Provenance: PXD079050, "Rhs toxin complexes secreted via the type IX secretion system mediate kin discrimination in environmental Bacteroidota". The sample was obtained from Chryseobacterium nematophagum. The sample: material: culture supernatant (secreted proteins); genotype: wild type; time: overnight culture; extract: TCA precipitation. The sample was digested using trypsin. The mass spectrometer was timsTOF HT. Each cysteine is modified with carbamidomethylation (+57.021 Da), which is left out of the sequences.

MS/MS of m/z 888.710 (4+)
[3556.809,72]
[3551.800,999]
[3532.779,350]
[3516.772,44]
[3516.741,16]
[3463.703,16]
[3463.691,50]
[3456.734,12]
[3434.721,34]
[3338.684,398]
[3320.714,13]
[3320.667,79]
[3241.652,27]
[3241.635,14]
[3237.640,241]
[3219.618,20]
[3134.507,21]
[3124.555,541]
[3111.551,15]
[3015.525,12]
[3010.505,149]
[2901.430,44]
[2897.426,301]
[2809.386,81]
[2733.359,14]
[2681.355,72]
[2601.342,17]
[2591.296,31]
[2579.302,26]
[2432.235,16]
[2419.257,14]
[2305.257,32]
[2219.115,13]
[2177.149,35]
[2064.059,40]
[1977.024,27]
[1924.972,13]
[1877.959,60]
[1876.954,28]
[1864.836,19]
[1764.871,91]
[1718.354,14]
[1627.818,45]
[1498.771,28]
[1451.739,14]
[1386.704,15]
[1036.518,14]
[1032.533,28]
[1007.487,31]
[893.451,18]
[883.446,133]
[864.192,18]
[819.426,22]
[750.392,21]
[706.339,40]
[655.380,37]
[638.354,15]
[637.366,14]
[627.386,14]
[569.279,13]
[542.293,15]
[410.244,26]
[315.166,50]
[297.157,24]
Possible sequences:
#1 VNTINLSETCDKISVIHEIGHALGMIHEHQR, probability 99%
Elemental formula: C151H247N47O48S2
Cleavages seen: 19 of 30
Peak assignments:
mz,ion
3551.800,prec
3124.555,y27
3338.684,y29
2897.426,y25
3237.640,y28
3010.505,y26
1764.871,y15
3320.667,y29-H2O
2681.355,y23
1877.959,y16
315.166,b3
1627.818,y14
2064.059,y18
706.339,y5
655.380,b6
2177.149,y19
3434.721,y30-H2O
2305.257,y20
1007.487,y8
1498.771,y13
1032.533,y18^2
1977.024,y17
410.244,b4-H2O
297.157,b3-H2O
819.426,y6
3219.618,y28-H2O
2432.235,b22
638.354,b6-NH3
542.293,b5
2733.359,b25
627.386,a6
637.366,b6-H2O
1718.354,y30-NH3^2
569.279,y4
1924.972,b17